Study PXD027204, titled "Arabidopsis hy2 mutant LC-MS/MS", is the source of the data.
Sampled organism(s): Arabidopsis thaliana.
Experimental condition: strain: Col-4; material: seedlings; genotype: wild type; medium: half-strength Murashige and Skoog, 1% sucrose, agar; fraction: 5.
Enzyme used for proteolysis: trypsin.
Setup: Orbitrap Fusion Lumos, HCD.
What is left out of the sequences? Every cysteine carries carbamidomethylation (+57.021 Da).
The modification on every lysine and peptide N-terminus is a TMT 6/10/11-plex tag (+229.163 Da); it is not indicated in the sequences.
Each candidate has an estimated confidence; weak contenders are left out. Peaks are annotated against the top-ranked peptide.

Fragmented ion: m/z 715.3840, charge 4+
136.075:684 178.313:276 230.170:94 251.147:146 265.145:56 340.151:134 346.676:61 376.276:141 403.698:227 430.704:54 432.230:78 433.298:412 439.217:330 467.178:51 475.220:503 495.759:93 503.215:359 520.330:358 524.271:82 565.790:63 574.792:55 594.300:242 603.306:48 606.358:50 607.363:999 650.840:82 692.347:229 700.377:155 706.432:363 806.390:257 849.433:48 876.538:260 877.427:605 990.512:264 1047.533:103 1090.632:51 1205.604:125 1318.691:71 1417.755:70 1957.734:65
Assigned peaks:
y4: 607.36
immonium Y: 136.08
b6: 877.43
y2: 433.30
y5: 706.43
y3: 520.33
b7: 990.51
y7: 876.54
b5: 806.39
b4: 692.35
y1: 376.28
b10: 1205.60
b8: 1047.53
whole tag: 230.17
b2: 432.23
b11: 1318.69
b12: 1417.76
internal YTSD: 467.18
y9: 1090.63
a6: 849.43
Candidate: DSPYNALGTGLVYTSDVGLVSSGK
Confidence in the match: high
Mods: only the fixed ones
Elemental formula: C121[13C]8H206N28[15N]2O42
Error: -1.6 ppm
Intensity explained: 63%
Backbone bonds with an ion: 16 of 23
Residues the ladder does not order: D1-S2, P3-Y4, T9-G10, Y13-S15, D16-V17, G18-L19